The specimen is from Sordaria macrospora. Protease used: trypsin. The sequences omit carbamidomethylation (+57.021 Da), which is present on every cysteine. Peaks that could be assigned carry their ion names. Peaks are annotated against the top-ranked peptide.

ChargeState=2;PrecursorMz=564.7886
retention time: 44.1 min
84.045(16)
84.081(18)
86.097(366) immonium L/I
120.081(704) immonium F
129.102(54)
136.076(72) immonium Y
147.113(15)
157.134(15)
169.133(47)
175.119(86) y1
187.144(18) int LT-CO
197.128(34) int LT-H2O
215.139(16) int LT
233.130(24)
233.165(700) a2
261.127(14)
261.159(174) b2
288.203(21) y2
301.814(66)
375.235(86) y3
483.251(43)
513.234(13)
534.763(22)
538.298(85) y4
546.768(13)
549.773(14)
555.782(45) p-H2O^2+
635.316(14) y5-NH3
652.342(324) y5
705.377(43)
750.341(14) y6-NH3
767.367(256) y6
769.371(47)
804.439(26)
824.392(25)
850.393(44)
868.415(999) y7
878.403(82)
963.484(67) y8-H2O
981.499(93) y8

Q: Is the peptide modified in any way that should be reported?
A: No, none.

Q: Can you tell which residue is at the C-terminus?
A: R, arginine.

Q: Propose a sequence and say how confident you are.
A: FLTDNYSIR, probability 0.99